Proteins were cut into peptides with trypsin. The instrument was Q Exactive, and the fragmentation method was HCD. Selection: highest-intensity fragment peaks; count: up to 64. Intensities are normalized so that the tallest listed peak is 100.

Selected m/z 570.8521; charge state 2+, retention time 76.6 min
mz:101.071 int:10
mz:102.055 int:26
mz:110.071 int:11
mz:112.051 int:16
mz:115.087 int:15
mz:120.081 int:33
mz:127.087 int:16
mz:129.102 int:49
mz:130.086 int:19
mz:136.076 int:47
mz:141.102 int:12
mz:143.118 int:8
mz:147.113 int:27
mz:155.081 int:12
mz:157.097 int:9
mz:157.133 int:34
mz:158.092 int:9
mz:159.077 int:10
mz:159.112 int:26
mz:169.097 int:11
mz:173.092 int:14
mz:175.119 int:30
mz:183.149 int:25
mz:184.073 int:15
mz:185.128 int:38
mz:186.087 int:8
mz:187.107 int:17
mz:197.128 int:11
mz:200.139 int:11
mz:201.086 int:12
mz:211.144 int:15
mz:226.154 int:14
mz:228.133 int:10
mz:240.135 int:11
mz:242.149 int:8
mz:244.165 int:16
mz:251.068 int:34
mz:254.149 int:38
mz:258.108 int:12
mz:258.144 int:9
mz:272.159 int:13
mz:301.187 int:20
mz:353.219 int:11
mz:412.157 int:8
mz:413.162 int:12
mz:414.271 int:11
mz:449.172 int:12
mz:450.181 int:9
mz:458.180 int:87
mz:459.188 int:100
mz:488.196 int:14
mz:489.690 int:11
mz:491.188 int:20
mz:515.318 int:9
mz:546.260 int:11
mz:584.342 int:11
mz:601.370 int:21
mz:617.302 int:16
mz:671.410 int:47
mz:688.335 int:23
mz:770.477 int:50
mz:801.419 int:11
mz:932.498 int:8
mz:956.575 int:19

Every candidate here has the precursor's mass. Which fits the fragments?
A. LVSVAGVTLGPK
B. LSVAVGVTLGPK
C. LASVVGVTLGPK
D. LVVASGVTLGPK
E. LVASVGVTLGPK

The answer is C. Counting the matched b and y ions gives 6 for A, 7 for B, 10 for C, 6 for D and 7 for E.

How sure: 99%
Fragment ions: {"770.477": "y8", "129.102": "y1-H2O", "671.410": "y7", "185.128": "b2", "254.149": "b3-H2O", "157.133": "a2", "147.113": "y1", "301.187": "y3", "130.086": "y1-NH3", "956.575": "y10", "244.165": "y2", "226.154": "y2-H2O", "272.159": "b3", "240.135": "internal ASV-H2O", "414.271": "y4", "353.219": "b4-H2O", "515.318": "y5", "258.144": "internal ASV"}